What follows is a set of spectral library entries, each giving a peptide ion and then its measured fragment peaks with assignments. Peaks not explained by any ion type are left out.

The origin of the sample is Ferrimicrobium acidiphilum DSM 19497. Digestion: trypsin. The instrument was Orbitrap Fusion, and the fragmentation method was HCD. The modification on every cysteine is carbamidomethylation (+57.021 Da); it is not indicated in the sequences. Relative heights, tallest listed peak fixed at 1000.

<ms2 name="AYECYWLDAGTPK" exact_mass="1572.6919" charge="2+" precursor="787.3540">
<mz>887.467 207.113 1050.531 1210.559 701.384 235.108 1339.596 588.299 136.075 244.166 473.273 1321.590 364.149 290.081 869.442 159.091 1032.523 524.185 683.378 272.070 226.155 147.113</mz>
<int>1000 838 774 694 689 610 593 417 401 365 240 219 209 144 143 100 99 95 91 83 75 66</int>
<assignment>"y8" "a2" "y9" "y10" "y7" "b2" "y11" "y6" "Imm-Y" "y2" "y5" "y11-H2O" "b3" "int. EC" "y8-H2O" "Imm-W" "y9-H2O" "b4" "y7-H2O" "int. EC-H2O" "y2-H2O" "y1"</assignment>
</ms2>
Estimated probability: 99%

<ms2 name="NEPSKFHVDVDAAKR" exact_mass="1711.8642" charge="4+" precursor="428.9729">
<mz>490.603 686.875 774.415 216.099 445.289 560.318 505.768 374.252 659.381 873.480 223.149 579.815 579.313 175.120 330.195 368.204 437.245</mz>
<int>1000 457 401 310 237 218 189 183 179 178 154 145 145 129 109 91 88</int>
<assignment>"y13+++" "y12++" "y7" "a2" "y4" "y5" "y9++" "y3" "y6" "y8" "y4++" "y10++ 13C" "y10++" "y1" "y6++" "y13++++" "y8++"</assignment>
</ms2>
Estimated probability: 99%

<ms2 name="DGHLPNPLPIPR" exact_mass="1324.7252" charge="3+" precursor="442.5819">
<mz>482.308 634.295 366.177 423.199 255.145 357.664 272.171 183.149 617.271 317.650 310.114 520.252 175.119 211.144 606.299 241.658 309.138 395.204 212.102 616.285</mz>
<int>1000 609 188 129 71 69 61 51 38 37 35 25 22 21 21 21 18 14 12 11</int>
<assignment>"y4" "b6" "b7++" "b4" "y2-NH3" "b7-NH3++" "y2" "int. LP-CO" "b6-NH3" "b6++" "b3" "b5" "y1" "int. LP" "a6" "y4++" "b6-NH3++" "a4" "b4++" "b6-H2O"</assignment>
</ms2>
Estimated probability: 99%